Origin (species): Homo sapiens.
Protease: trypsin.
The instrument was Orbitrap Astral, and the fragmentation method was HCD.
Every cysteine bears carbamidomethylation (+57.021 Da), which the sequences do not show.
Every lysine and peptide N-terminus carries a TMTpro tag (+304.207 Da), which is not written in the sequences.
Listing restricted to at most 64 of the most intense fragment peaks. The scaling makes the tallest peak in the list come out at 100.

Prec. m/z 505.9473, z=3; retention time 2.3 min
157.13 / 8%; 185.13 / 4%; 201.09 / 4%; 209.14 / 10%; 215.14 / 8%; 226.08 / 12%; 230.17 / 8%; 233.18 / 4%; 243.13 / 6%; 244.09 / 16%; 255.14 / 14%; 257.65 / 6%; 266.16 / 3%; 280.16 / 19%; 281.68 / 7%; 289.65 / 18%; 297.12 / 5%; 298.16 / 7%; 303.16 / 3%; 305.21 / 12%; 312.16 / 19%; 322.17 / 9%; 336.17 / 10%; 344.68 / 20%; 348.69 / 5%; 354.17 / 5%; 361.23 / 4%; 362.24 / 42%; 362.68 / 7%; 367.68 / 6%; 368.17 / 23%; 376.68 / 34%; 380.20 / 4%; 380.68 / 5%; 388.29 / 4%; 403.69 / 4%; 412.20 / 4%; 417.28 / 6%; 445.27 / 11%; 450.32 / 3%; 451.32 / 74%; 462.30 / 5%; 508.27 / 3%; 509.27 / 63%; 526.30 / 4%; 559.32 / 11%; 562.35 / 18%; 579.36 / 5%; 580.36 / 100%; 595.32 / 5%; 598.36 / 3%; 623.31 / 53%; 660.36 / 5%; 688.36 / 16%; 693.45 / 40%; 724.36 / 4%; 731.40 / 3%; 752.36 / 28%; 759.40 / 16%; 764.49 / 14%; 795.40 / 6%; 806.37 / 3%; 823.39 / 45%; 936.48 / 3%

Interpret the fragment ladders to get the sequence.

The precursor, m/z 505.9473 with charge state 3+, has neutral mass 1514.820 Da.

y series | from C-terminus | start H2O + H+ (19.018):
y1 451.32: +432.30 = K(+304.21)
y2 580.36: +129.04 = E
y3 693.45: +113.09 = L/I
y4 764.49: +71.04 = A
Interval from the last y ion to the full peptide (MH+): 751.34 = an open gap

The b-ion series, read from the N-terminus, with a start of 1.007 (one proton):
b1 362.24: +361.23 = G with the terminal +304.21
b2 509.27: +147.03 = M(+15.99)
b3 623.31: +114.04 = N
b4 752.36: +129.05 = E
b5 823.39: +71.03 = A
b6 936.48: +113.09 = L/I
Beyond the last b ion, up to the whole peptide (MH+, less water): 561.34 = a gap, perhaps E + K(+304.21)

GM[Oxidation]NEALEK, calculated mass 1514.826 Da, is the peptide that was matched. The ladders do not distinguish L from I.

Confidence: high
Interpreted peaks:
- 157.13: int AL-CO
- 185.13: int AL
- 201.09: int EA
- 215.14: int LE-CO
- 226.08: int NE-H2O
- 243.13: int LE
- 244.09: int NE
- 281.68: y2-H2O++
- 305.21: cleaved tag
- 362.24: b1
- 445.27: b2-CH4SO
- 451.32: y1
- 509.27: b2
- 559.32: b3-CH4SO
- 562.35: y2-H2O
- 580.36: y2
- 595.32: a3
- 623.31: b3
- 688.36: b4-CH4SO
- 693.45: y3
- 724.36: a4
- 752.36: b4
- 759.40: b5-CH4SO
- 764.49: y4
- 795.40: a5
- 806.37: b5-NH3
- 823.39: b5
- 936.48: b6